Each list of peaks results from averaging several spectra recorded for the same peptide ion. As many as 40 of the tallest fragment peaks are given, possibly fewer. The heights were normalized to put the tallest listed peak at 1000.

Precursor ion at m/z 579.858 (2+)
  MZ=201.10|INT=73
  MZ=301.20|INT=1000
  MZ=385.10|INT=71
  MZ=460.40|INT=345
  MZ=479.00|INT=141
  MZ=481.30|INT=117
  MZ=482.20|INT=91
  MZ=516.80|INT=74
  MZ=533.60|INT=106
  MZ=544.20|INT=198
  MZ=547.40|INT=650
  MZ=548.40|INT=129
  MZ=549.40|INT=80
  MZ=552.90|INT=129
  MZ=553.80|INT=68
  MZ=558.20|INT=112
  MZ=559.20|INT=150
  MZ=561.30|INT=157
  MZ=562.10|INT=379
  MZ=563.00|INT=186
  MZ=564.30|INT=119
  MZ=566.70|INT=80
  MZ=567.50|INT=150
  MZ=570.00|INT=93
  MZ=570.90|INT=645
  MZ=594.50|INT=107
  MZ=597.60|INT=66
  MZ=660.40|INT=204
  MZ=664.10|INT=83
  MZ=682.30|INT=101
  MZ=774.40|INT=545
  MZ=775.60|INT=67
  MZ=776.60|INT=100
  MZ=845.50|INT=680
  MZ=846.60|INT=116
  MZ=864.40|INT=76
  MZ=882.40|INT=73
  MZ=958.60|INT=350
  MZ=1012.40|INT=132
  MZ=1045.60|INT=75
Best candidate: LSIANISSIIK
Reliability: almost certain, 99%
Mods: none; Share of listed intensity explained: 55%; Protein: Suppressor of glycerol defect protein 1 (sgd1, O13971); Protein positions: 272-282; Residues whose order the peaks leave open: S8-I10
Peak annotations: 201.10 b2+ | 385.10 b4+ | 460.40 y4+ | 481.30 b5-H2O+ | 547.40 y5+ | 548.40 y5+ M+1 | 570.90 p-H2O++ | 594.50 b6-H2O+ | 660.40 y6+ | 682.30 b7-NH3+ | 774.40 y7+ | 775.60 y7+ M+1 | 845.50 y8+ | 846.60 y8+ M+1 | 882.40 b9-NH3+ | 958.60 y9+ | 1012.40 b10+ | 1045.60 y10+

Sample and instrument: Organism of origin: Schizosaccharomyces pombe. The data were collected using CID fragmentation. Fragment masses are of low resolution, good to about 0.5 m/z.